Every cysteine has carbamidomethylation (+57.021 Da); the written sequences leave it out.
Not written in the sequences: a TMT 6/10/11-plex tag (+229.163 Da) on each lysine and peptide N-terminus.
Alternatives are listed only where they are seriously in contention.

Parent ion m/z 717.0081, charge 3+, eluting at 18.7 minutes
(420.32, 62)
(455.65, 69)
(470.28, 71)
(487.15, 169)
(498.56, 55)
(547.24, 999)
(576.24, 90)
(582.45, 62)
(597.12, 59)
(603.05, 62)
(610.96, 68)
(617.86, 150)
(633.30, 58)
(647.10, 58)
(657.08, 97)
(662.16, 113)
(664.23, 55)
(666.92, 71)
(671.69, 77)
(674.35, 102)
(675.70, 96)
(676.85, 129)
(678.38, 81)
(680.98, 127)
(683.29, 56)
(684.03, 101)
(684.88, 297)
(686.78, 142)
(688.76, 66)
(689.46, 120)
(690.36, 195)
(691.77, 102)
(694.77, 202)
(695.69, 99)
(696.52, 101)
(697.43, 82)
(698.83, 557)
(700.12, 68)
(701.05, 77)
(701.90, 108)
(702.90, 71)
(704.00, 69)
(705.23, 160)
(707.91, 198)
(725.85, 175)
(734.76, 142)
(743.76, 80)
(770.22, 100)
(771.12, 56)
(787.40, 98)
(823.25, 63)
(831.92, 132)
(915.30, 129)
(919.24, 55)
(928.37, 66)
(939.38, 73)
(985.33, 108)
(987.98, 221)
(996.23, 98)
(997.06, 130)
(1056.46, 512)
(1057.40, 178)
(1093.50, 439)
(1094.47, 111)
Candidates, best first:
* QEPGESAGAPGPHEASQDR, 99%
Elemental formula: C85[13C]4H138N27[15N]O34; Theoretical neutral mass: 2148.0035 Da; Error: -0.5 ppm; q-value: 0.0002; Measured neutral mass: 2148.002 Da; Residues whose order the peaks leave open: Q1-E2, P3-E5, S6-A7, P12-H13, A15-D18
Fragment ions: 487.15 (b2 or y4-18), 498.56 (y9^2+), 547.24 (y10^2+), 576.24 (y5), 690.36 (y14^2+), 705.23 (y6), 770.22 (b5), 771.12 (b5 iso1), 787.40 (b14^2+), 831.92 (y17^2+), 928.37 (b7), 939.38 (y8), 985.33 (b8), 987.98 (b18^2+), 996.23 (y9), 1056.46 (b9), 1057.40 (b9 iso1), 1093.50 (y10), 1094.47 (y10 iso1)

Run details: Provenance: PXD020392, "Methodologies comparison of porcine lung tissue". The sample was sourced from Sus scrofa domesticus. Lung proteins extracted by boiling in SDS/NP-40 lysis buffer, BCA and in-gel quantitation, TMT 11-plex labelling, peptide fractionation, Orbitrap LC-MS with MS2, SPS-MS3 or RTS-MS3 acquisition. Recorded for this sample: material: lung tissue; tmt mix: control and hydrogen sulfide inhalation lung samples; fraction: fraction 4. Digestion: trypsin. Recorded with CID fragmentation (instrument: Orbitrap Fusion Lumos). Fragment m/z values are accurate only to about 0.5.